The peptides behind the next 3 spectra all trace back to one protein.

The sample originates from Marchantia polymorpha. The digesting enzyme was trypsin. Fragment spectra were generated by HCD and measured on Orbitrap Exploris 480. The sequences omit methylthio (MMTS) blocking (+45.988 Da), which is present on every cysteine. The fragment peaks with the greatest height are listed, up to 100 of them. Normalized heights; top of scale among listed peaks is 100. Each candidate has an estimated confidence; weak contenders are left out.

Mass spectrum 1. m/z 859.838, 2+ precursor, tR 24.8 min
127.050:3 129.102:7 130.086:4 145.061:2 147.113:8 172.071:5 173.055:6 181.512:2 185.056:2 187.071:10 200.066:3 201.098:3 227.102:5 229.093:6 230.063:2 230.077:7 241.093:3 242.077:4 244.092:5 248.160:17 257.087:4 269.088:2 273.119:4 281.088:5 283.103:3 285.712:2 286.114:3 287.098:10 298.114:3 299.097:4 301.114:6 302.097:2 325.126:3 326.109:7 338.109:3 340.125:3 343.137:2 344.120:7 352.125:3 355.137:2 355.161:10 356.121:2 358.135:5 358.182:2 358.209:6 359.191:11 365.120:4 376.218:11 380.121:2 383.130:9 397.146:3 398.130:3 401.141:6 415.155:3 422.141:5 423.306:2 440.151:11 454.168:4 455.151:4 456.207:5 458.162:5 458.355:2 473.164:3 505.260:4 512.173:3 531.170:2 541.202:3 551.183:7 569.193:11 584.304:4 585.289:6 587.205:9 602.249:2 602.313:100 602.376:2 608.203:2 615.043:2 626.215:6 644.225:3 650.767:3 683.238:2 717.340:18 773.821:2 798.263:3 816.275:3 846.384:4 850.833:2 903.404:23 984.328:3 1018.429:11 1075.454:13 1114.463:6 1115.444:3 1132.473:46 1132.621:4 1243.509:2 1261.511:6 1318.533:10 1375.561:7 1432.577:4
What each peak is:
- y(1), 147.11
- y(2), 248.16
- y(3), 376.22
- y(4), 505.26
- y(5), 602.31
- y(6), 717.34
- y(7), 846.38
- y(8), 903.40
- y(9), 1018.43
- y(10), 1075.45
- y(11), 1132.47
- y(12), 1261.51
- y(13), 1318.53
- y(14), 1375.56
- y(15), 1432.58
- y(17)^2, 773.82
- b(2), 173.06
- b(3), 230.08
- b(4), 287.10
- b(5), 344.12
- b(6), 401.14
- b(7), 458.16
- b(8), 587.21
- b(9), 644.23
- b(11), 816.28
- y(1)-18, 129.10
- y(1)-17, 130.09
- y(3)-18, 358.21
- y(3)-17, 359.19
- y(5)-18, 584.30
- y(5)-17, 585.29
- y(11)-18, 1114.46
- y(11)-17, 1115.44
- y(12)-18, 1243.51
- y(13)-18^2, 650.77
- b(4)-18, 269.09
- b(5)-18, 326.11
- b(6)-18, 383.13
- b(7)-18, 440.15
- b(8)-18, 569.19
- b(9)-18, 626.22
- b(10)-18, 683.24
- b(11)-18, 798.26
- b(13)-18, 984.33
- a(2), 145.06
- prec-18^2, 850.83
- int(GGG), 172.07
- int(GE), 187.07
- int(PE), 227.10
- int(GGGG), 229.09
- int(GGE), 244.09
- int(GGGE), 301.11
- int(DGE), 302.10
- int(PEQ), 355.16
- int(PEQT), 456.21
First choice: DGGGGGGEGGDGEDPEQTK, probability 99%

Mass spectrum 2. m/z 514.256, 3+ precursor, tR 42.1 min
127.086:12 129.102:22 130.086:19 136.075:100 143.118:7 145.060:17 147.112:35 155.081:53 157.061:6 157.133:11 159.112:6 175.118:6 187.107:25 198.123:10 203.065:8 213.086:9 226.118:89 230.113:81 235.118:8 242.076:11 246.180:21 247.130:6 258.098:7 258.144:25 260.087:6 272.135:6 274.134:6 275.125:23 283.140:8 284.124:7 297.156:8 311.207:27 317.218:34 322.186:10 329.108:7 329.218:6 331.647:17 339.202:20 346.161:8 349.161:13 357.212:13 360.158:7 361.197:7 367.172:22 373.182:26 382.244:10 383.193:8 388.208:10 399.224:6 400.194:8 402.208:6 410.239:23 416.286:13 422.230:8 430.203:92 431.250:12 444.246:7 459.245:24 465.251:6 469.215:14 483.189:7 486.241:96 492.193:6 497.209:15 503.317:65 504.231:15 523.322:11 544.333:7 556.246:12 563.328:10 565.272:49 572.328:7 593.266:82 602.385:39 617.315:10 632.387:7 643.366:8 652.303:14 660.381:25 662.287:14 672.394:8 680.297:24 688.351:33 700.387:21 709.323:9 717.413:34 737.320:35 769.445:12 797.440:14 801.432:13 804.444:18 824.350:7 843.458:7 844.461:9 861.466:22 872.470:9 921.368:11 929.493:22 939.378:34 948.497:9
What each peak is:
- y(1), 147.11
- y(2), 246.18
- y(3), 317.22
- y(3)^2, 159.11
- y(4), 416.29
- y(5), 503.32
- y(6), 602.39
- y(7), 717.41
- y(8), 804.44
- y(9), 861.47
- y(10), 948.50
- b(3), 373.18
- b(4), 430.20
- b(5), 593.27
- b(6), 680.30
- b(7), 737.32
- b(8), 824.35
- b(9), 939.38
- y(1)-18, 129.10
- y(1)-17, 130.09
- y(7)-17, 700.39
- y(9)-18, 843.46
- y(9)-18^2, 422.23
- b(6)-18, 662.29
- b(6)-18^2, 331.65
- b(7)-18^2, 360.16
- b(9)-18, 921.37
- a(4), 402.21
- a(5), 565.27
- a(6), 652.30
- a(7), 709.32
- int(SG), 145.06
- int(VS), 187.11
- int(SD), 203.07
- int(GSD-18), 242.08
- int(SVA), 258.14
- int(GSD), 260.09
- int(VSVA), 357.21
- imm. Y, 136.08
First choice: RTDGYSGSDVSVAVK, probability 99%

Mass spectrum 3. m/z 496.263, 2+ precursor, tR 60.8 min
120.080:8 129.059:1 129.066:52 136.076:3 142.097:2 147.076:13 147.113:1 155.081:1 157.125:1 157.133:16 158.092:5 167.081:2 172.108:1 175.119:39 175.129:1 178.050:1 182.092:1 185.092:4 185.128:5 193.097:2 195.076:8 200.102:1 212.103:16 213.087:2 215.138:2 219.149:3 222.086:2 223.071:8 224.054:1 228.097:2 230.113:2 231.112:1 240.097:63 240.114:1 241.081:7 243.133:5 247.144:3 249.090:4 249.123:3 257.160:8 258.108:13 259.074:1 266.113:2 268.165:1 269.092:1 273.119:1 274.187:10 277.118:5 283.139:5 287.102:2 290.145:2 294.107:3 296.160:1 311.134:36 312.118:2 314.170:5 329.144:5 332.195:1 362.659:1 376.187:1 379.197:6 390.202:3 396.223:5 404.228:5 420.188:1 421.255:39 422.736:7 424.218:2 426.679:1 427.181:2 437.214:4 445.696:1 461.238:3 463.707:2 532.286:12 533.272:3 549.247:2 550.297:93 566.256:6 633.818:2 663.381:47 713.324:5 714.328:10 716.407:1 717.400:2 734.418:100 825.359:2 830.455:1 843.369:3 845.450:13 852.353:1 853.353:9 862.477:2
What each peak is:
- y(1), 175.12
- y(2), 274.19
- y(3), 421.26
- y(4), 550.30
- y(5), 663.38
- y(5)^2, 332.20
- y(6), 734.42
- y(7), 862.48
- b(2), 258.11
- b(3), 329.14
- y(1)-17, 158.09
- y(2)-17, 257.16
- y(3)-17, 404.23
- y(4)-18, 532.29
- y(4)-17, 533.27
- y(6)-18, 716.41
- y(7)-17, 845.45
- y(7)-18^2, 422.74
- b(2)-18, 240.10
- b(2)-17, 241.08
- b(3)-18, 311.13
- b(3)-17, 312.12
- b(4)-18, 424.22
- a(2), 230.11
- int(AI-28), 157.13
- int(QA-28), 172.11
- int(AI), 185.13
- int(QA), 200.10
- int(IE-28), 215.14
- int(FV-28), 219.15
- int(IE), 243.13
- int(FV), 247.14
- int(EF-28), 249.12
- int(EF), 277.12
- int(AIE-18), 296.16
- int(AIE), 314.17
- int(EFV), 376.19
- int(IEF), 390.20
- int(AIEF), 461.24
- imm. F, 120.08
First choice: EQAIEFVR, probability 99%

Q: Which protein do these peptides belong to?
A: Vesicle-fusing ATPase (AXG93_1847s1450, A0A176VH70).

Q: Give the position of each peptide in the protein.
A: EQAIEFVR (388-395), DGGGGGGEGGDGEDPEQTK (482-500), RTDGYSGSDVSVAVK (717-731).

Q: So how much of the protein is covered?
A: Of the 829 residues in the protein, the peptides cover 42, or 5%.